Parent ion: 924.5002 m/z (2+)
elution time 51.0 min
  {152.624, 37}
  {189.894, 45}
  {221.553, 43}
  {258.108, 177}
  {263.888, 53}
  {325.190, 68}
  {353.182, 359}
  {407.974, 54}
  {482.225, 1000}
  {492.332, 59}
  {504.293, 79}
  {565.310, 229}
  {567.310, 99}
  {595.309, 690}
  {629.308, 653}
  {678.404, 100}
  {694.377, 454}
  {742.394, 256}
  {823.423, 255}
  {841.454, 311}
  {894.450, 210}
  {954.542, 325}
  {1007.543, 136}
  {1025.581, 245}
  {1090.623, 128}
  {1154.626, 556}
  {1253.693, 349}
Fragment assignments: 629.308 (y(5)+), 742.394 (y(6)+ +L), 841.454 (y(7)+ +V), 954.542 (y(8)+ +I), 1025.581 (y(9)+ +A), 1154.626 (y(10)+ +E), 1253.693 (y(11)+ +V), 353.182 (b(3)+ +(pyro)-QIQ), 482.225 (b(4)+ +E), 595.309 (b(5)+ +L), 694.377 (b(6)+ +V), 823.423 (b(7)+ +E), 894.450 (b(8)+ +A), 1007.543 (b(9)+ +I), 565.310 (y(5)-CH4SO+), 504.293 (y(9)-H2O++), 1090.623 (y(10)-CH4SO+), 325.190 (a(3)+), 567.310 (a(5)+), 258.108 (int QE)
Candidates:
* (pyro)-QIQELVEAIVLPM(ox)THK, 99%
Modified residues: cyclisation to pyroglutamate on the N-terminus and oxidation on M13
Formula: C83H138N20O25S
Intensity explained: 94%
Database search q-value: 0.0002
Measured neutral mass: 1846.986 Da

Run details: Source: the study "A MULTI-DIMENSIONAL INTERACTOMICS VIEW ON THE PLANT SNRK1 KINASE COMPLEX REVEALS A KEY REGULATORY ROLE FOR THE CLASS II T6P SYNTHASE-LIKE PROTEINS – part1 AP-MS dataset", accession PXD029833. Source organism: Arabidopsis thaliana. The proteins had been digested by trypsin.